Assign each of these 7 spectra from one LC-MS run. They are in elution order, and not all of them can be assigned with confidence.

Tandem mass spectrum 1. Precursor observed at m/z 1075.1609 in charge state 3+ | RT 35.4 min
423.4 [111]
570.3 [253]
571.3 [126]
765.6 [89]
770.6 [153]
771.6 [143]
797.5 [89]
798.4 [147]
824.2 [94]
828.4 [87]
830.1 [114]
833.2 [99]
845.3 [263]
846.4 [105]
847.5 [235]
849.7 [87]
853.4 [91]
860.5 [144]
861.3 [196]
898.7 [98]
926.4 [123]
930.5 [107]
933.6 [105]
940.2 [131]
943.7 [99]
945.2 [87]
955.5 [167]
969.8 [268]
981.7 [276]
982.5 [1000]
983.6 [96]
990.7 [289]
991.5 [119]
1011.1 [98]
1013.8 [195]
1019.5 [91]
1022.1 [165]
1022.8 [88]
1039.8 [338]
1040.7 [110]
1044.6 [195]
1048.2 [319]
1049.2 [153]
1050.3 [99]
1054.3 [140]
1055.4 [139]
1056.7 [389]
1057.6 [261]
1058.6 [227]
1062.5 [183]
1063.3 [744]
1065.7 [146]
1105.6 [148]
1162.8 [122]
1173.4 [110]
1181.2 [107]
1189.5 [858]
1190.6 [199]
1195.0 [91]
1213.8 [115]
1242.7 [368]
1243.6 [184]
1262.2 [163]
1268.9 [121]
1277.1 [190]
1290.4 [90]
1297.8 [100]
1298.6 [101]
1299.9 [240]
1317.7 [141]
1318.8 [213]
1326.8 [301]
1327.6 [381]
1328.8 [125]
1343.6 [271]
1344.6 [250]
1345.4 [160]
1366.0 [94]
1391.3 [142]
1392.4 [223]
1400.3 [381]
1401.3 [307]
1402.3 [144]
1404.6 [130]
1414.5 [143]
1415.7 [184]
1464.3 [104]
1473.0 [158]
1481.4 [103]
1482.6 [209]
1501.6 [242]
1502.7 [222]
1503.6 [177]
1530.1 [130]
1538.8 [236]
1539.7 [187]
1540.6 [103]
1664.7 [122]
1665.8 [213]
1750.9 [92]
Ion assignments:
  423.4 b7++ or y3
  570.3 y4
  571.3 y4 isotope
  797.5 y6
  845.3 b7
  846.4 b7 isotope
  861.3 b14++
  898.7 y15++ or y7
  940.2 b16++
  955.5 y16++
  1019.5 y17++
  1048.2 b18++
  1105.6 b19++
  1189.5 y20++
  1242.7 y10
  1243.6 y10 isotope
  1277.1 b22++
  1326.8 b23++
  1343.6 y11
  1344.6 y11 isotope
  1400.3 b24++
  1501.6 y13
  1502.7 y13 isotope
  1664.7 y14
Rank 1: QHMLDGYPELQNMYSATDDNTQVFYLK via the M+2 peak
How sure: fairly high
Other possibilities: none
Molecular formula: C142H209N35O47S2; Calculated mass: 3220.4482 Da; Bond coverage: 13 of 26

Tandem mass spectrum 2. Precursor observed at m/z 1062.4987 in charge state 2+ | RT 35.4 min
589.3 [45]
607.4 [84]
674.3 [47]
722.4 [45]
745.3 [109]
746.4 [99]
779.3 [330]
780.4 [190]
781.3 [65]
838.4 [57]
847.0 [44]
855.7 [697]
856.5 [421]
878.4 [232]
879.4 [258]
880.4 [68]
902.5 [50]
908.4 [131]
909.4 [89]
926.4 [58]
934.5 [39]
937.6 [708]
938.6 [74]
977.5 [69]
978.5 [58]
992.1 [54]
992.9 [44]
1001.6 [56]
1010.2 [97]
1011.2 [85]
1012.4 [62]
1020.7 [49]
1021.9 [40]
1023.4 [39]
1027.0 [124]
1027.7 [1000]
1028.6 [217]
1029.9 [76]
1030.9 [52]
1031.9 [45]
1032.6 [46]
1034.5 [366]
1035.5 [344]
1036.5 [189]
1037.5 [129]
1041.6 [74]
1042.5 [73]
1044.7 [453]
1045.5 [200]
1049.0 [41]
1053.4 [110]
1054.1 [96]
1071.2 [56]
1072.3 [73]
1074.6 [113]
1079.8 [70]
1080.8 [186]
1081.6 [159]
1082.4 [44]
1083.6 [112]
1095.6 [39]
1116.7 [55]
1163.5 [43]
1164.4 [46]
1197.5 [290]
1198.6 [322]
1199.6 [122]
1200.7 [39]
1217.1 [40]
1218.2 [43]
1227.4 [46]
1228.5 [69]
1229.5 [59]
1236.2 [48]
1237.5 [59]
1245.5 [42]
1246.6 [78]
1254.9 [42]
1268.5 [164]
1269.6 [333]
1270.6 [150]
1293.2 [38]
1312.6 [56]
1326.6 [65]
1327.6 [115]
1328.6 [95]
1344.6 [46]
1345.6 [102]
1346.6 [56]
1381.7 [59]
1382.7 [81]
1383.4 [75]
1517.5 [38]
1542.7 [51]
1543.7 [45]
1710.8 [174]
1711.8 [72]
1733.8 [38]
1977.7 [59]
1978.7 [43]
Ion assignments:
  589.3 y5-H2O
  607.4 y5
  722.4 y6
  779.3 y7
  780.4 y7 isotope
  855.7 y16++
  878.4 y8
  908.4 b8-H2O
  909.4 b8-H2O isotope
  926.4 b8
  977.5 y9
  1034.5 y10
  1197.5 y11
  1245.5 b11
  1268.5 y12
  1326.6 b12-H2O
  1344.6 b12
  1381.7 y13
Rank 1: YSYPAC[Carbamidomethyl]LAYGVVGDTDIMK via the M+1 peak
How sure: high
Other possibilities: none
Molecular formula: C95H143N21O30S2; Calculated mass: 2121.9751 Da; Bond coverage: 10 of 18

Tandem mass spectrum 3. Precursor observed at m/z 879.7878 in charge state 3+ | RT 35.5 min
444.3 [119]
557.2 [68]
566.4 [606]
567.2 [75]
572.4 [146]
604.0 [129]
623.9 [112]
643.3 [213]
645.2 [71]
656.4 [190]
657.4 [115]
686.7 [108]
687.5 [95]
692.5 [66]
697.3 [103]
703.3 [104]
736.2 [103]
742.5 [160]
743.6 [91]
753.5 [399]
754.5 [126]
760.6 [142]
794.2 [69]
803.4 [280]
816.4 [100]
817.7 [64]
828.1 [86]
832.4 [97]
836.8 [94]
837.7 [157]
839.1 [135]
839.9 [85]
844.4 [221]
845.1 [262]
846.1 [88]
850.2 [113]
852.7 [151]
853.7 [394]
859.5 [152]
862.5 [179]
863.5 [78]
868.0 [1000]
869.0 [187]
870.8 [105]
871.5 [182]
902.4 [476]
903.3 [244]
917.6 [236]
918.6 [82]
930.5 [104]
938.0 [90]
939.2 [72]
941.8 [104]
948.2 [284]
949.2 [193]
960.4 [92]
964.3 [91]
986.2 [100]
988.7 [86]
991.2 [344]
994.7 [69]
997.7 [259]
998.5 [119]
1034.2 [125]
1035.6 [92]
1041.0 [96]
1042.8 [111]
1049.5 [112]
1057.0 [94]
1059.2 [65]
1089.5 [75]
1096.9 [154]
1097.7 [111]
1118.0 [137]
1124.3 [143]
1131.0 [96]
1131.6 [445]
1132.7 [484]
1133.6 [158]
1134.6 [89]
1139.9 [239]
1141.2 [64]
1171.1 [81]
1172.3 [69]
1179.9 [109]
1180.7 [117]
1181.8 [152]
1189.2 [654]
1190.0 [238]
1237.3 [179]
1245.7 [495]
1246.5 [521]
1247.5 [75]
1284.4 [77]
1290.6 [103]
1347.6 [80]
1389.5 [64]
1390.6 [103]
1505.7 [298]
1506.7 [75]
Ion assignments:
  444.3 y4
  557.2 b5
  566.4 y10++
  572.4 y5
  623.9 y11++
  643.3 y6
  645.2 b12++
  656.4 b6
  742.5 y7
  743.6 y7 isotope
  753.5 b14++
  803.4 b7
  868.0 y16++
  871.5 y8
  902.4 b8
  903.3 b8 isotope
  917.6 y17++
  991.2 y18++
  997.7 b18++
  1041.0 y19++
  1096.9 b20++
  1131.6 y10
  1132.7 b21++
  1189.2 b22++
  1245.7 b23++
  1246.5 y11
  1247.5 y11 isotope
  1347.6 y12
  1390.6 b13
  1505.7 b14
  1506.7 b14 isotope
Rank 1: KVEAEVFVGNDTTDPYEVAQALIK via the M+1 peak
How sure: high
Other possibilities: none
Molecular formula: C118H186N28O40; Calculated mass: 2635.3381 Da; Bond coverage: 15 of 23

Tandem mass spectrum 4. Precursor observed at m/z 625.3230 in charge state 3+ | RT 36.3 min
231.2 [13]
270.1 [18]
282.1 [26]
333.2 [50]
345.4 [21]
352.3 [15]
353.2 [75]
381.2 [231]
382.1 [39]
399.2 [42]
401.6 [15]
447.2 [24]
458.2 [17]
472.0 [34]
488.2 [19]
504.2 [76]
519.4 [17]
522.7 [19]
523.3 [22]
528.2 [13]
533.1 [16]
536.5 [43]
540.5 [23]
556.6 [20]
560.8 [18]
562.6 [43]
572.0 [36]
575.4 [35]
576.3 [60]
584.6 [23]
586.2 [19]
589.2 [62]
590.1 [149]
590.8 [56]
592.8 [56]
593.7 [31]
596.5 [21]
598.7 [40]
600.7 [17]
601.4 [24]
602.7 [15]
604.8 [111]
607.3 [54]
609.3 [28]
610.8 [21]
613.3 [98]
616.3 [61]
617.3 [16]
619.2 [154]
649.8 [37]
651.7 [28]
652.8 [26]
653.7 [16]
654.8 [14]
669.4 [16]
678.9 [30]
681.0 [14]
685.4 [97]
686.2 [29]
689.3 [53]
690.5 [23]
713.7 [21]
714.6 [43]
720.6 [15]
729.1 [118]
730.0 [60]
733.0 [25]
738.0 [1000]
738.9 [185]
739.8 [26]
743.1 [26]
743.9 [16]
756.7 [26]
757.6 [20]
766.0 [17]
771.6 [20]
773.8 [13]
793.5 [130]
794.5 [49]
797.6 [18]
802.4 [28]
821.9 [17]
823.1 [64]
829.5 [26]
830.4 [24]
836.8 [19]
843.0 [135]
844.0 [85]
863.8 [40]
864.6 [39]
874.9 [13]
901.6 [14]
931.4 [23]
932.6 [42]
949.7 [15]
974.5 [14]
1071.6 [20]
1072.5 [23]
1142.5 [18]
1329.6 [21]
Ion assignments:
  333.2 y2
  381.2 b4-H2O
  382.1 b4-H2O isotope
  399.2 b4
  447.2 y3
  504.2 y4
  575.4 y5
  592.8 b11++
  596.5 y10++
  619.2 precursor-H2O+++
  685.4 b13++
  729.1 y13-H2O++
  738.0 y13++
  802.4 y7
  823.1 y15++
  829.5 b8
  931.4 y8
  1071.6 b10
Rank 1: EVAVPADFIEINAGNWK via the M+1 peak
How sure: high
Other possibilities: none
Molecular formula: C86H129N21O26; Calculated mass: 1871.9418 Da; Bond coverage: 11 of 16; Protein match: Lipoprotein (B2M23_05380, A0AAC9W2G3)

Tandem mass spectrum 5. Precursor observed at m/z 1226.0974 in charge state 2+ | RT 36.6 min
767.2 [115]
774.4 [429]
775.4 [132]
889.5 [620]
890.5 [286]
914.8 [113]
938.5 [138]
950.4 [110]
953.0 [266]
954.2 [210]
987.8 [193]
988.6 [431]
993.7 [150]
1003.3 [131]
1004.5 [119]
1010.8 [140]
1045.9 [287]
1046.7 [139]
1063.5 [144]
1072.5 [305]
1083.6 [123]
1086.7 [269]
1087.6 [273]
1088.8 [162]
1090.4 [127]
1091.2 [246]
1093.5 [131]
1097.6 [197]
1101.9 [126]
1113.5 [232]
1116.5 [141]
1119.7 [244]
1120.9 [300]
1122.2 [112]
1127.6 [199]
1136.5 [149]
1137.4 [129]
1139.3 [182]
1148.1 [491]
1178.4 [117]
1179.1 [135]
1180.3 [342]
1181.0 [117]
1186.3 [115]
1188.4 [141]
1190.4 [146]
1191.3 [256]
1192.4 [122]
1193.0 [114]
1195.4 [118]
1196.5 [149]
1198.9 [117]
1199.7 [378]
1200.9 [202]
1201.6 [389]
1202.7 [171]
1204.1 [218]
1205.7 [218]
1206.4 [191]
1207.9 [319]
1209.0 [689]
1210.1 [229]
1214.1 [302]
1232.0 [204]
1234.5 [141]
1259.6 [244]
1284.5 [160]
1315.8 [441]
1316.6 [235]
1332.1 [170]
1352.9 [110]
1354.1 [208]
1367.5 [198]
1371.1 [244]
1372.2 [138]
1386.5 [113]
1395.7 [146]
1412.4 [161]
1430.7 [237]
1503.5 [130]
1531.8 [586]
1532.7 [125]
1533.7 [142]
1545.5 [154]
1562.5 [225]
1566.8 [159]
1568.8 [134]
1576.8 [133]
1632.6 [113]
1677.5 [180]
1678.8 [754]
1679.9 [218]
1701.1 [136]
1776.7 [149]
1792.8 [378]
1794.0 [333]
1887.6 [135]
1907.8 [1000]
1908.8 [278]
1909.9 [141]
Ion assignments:
  774.4 y7
  775.4 y7 isotope
  889.5 y8
  890.5 y8 isotope
  988.6 y9
  1087.6 y10
  1088.8 y10 isotope
  1091.2 y19++
  1136.5 b10
  1137.4 b10 isotope
  1148.1 y20++
  1201.6 y11
  1202.7 y11 isotope
  1315.8 y12
  1316.6 y12 isotope
  1430.7 y13
  1531.8 y14
  1532.7 y14 isotope
  1678.8 y15
  1679.9 y15 isotope
  1907.8 y17
  1908.8 y17 isotope
Rank 1: GVNC[Carbamidomethyl]INN[Deamidated]FTDNNVVDNLSTVLK
How sure: low
Other possibilities: GVNC[Carbamidomethyl]IN[Deamidated]NFTDNNVVDNLSTVLK, very low; GVN[Deamidated]C[Carbamidomethyl]INNFTDNNVVDNLSTVLK, very low

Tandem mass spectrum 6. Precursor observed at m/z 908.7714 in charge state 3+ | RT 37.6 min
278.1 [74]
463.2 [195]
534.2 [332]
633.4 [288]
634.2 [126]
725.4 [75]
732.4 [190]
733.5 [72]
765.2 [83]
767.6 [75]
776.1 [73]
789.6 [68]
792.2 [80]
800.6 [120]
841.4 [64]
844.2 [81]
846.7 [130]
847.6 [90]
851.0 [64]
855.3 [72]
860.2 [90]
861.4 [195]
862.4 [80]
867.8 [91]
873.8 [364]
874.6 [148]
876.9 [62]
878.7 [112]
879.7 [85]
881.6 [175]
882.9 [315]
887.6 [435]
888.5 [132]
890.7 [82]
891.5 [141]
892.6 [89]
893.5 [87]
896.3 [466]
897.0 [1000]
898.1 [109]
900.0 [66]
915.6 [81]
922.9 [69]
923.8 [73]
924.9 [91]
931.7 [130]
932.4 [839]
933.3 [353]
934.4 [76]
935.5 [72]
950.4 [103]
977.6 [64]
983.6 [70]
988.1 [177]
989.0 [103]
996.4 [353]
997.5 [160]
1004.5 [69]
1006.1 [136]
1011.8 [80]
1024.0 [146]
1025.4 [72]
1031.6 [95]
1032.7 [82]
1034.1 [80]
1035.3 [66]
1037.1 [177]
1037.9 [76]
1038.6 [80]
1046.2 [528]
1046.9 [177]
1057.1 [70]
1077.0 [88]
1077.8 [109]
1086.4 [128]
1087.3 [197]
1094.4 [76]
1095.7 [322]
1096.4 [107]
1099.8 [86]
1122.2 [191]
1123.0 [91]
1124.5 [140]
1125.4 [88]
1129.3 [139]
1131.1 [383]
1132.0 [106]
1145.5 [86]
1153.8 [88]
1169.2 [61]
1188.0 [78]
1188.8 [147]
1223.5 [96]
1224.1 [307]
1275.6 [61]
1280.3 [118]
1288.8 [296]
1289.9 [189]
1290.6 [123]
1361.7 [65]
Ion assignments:
  278.1 y2
  463.2 y4
  534.2 y5
  633.4 y6
  634.2 y6 isotope
  725.4 b13++
  732.4 y7
  733.5 y7 isotope
  800.6 y15++
  851.0 y16++
  861.4 y8
  862.4 y8 isotope
  887.6 b16-H2O++
  896.3 b16++
  922.9 b17-H2O++
  932.4 y9
  933.3 y9 isotope
  996.4 b18++
  1031.6 y10
  1037.1 y19++ or b19-H2O++
  1046.2 b19++
  1095.7 b20++
  1096.4 a10
  1122.2 b21-H2O++
  1124.5 b10
  1125.4 b10 isotope
  1131.1 b21++
  1145.5 y11
  1223.5 b23++
Rank 1: SMMSTIKEDTPLDENVAEVVANAMK via the M+1 peak
How sure: high
Other possibilities: none
Molecular formula: C113H191N29O42S3; Calculated mass: 2722.2864 Da; Bond coverage: 12 of 24

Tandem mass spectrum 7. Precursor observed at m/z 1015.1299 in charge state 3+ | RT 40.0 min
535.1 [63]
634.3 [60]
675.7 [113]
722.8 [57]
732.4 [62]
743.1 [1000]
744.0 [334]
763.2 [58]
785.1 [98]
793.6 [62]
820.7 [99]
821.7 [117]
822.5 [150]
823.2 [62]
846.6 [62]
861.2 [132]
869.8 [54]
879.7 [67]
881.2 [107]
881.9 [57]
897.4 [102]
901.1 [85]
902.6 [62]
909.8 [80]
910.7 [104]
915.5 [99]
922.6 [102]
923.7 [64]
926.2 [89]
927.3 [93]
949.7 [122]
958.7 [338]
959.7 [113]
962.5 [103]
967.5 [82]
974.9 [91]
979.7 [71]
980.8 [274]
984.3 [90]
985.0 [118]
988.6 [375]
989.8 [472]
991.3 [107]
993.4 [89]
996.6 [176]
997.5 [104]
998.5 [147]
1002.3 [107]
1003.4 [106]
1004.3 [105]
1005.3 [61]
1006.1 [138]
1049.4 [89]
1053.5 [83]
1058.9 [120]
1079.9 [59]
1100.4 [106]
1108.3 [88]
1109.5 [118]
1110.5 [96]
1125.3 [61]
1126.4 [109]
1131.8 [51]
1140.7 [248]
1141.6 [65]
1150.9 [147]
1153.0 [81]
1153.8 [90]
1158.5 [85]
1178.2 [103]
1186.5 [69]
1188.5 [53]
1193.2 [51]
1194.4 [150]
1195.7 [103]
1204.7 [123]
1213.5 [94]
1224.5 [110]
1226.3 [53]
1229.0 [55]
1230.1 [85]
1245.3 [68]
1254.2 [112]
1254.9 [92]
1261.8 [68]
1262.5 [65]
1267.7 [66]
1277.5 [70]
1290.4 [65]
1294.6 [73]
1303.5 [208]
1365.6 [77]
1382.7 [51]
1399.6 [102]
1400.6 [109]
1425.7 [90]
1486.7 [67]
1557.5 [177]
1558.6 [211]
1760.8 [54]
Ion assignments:
  535.1 y4
  634.3 y5
  743.1 y12++
  763.2 b7
  793.6 y13++
  926.2 b8
  958.7 y16++
  1058.9 y18++
  1109.5 y9
  1110.5 y9 isotope
  1126.4 b10
  1213.5 b11
  1224.5 y10
  1254.2 b22++
  1399.6 b12
  1400.6 b12 isotope
  1557.5 b14
  1558.6 b14 isotope
Rank 1: SGDFDLQYSLSWGTPYDPQSYVSSWR via the M+2 peak
How sure: fairly high
Other possibilities: none
Molecular formula: C139H189N33O45; Calculated mass: 3040.3515 Da; Bond coverage: 11 of 25

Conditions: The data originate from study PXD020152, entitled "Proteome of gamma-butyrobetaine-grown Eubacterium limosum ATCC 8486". Sample: Eubacterium limosum. Recorded for this sample: strain: ATCC 8486; genome: CP019962.1; material: cells; treatment: gamma-butyrobetaine as growth substrate; dose: 50 mM; medium: defined anaerobic low salt medium. For digestion, trypsin was used. Mass spectrometer: Orbitrap Fusion. Fragments were measured at unit resolution, so match them within 0.5 m/z.